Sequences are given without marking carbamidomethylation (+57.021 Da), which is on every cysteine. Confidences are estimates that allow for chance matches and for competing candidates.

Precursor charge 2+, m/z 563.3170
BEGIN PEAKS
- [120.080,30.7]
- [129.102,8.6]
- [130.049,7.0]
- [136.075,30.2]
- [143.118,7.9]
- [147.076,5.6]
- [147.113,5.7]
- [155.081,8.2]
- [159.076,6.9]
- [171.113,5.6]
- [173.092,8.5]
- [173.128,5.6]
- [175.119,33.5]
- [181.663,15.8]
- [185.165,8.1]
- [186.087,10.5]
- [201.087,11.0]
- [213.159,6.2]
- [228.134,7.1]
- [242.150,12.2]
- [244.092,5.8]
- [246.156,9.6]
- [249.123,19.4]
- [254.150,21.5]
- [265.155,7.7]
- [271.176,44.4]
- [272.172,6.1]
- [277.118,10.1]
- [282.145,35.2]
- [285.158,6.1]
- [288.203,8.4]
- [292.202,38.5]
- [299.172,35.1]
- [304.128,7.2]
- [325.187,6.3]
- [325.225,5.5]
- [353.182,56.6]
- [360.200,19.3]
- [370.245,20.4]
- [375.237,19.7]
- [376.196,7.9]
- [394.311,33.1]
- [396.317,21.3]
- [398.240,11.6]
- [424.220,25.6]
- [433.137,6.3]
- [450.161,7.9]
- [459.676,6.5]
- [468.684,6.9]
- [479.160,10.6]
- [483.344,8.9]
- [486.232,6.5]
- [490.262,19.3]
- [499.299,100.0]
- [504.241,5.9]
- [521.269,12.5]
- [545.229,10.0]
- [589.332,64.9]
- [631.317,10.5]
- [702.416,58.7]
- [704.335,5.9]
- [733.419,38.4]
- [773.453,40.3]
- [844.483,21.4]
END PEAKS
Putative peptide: [Gln->pyro-Glu]-QAVAAIVDTVR (confidence 99%)
Matched intensity: 37%
Bonds covered: 7 of 10
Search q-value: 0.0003
Precursor neutral mass: 1124.619 Da
Labelled peaks: 155.081 a2, 175.119 y1, 242.150 internal AVA, 254.150 a3, 282.145 b3, 325.187 a4, 353.182 b4, 375.237 y3, 424.220 b5, 490.262 y4, 589.332 y5, 702.416 y6, 773.453 y7, 844.483 y8

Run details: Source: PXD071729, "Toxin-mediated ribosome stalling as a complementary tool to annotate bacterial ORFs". The sample derives from Mycobacterium tuberculosis H37Rv. Digestion protease: trypsin. MS/MS acquired on Orbitrap Eclipse.